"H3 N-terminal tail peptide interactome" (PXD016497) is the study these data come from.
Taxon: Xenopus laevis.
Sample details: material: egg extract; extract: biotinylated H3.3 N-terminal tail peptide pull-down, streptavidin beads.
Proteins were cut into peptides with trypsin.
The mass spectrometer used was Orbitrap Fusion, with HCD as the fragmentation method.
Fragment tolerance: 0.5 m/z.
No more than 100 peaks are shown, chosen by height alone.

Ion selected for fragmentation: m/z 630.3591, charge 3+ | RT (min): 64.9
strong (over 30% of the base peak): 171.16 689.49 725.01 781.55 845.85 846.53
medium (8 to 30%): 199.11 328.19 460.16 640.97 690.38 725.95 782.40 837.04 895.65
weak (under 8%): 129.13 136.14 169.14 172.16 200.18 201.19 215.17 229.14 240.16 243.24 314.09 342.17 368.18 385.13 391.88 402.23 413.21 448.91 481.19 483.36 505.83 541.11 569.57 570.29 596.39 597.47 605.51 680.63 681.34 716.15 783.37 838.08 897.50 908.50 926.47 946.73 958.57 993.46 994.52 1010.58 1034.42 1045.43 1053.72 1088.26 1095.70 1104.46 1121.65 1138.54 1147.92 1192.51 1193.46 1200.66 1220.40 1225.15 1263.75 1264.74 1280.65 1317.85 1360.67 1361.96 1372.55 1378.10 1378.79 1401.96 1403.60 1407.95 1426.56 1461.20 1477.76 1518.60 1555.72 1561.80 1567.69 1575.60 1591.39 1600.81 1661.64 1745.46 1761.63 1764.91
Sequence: VVEIAPAAQLDLQLRD[Dehydrated]R
Chance of being right: 0.80
Peak assignments:
ion	m/z
a2	171.16
b2	199.11
b3	328.19
y6 2+	391.88
a4	413.21
y12 3+	460.16
y8 2+	505.83
y4	541.11
y9 2+	570.29
y10-H2O 2+	596.39
y10 2+	605.51
y11 2+	640.97
y12 2+	689.49
y13 2+	725.01
y14 2+	781.55
y15-H2O 2+	837.04
y15 2+	845.85
y16 2+	895.65
y7	897.50
y9-NH3	1121.65